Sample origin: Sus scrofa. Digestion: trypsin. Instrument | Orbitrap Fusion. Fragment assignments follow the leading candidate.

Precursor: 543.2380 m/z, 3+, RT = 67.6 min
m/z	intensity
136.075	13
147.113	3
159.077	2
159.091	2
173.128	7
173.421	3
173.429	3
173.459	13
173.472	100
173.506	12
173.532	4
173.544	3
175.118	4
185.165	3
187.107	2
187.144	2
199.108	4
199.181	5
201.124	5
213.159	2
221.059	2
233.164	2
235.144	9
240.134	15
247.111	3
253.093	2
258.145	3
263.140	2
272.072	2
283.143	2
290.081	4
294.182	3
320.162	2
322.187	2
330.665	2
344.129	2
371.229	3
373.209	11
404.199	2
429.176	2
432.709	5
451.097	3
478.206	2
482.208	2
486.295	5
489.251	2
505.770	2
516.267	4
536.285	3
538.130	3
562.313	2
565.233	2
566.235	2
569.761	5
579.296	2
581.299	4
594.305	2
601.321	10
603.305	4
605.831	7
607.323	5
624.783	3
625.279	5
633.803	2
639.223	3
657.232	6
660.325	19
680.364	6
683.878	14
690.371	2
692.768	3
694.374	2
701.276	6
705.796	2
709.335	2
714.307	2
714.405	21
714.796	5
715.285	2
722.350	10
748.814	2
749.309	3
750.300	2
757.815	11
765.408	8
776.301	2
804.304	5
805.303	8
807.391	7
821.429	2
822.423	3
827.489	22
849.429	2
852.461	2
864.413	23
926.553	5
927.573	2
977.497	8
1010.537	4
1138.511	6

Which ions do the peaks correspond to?
175.118 is y1 +R, 322.187 is y2 +F, 516.267 is y4 +GH, 603.305 is y5 +S, 660.325 is y6 +G, 330.665 is y6(2+), 807.391 is y7 +F, 404.199 is y7(2+), 864.413 is y8 +G, 432.709 is y8(2+), 977.497 is y9 +L, 489.251 is y9(2+), 1138.511 is y10 +C(+58.01), 569.761 is y10(2+), 714.307 is y12(2+) +C(+58.01)Q, 757.815 is y13(2+) +S, 201.124 is b2 +LS, 624.783 is y11-H2O(2+), 625.279 is y11-NH3(2+), 748.814 is y13-H2O(2+), 749.309 is y13-NH3(2+), 344.129 is b3-H2O, 804.304 is b7-NH3, 173.128 is a2, 451.097 is int(C(+58.01)QC(+58.01)), 538.130 is int(SC(+58.01)QC(+58.01))

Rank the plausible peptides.
LSC(+58.01)QC(+58.01)LGFGSGHFR
Match confidence: near certain, 99%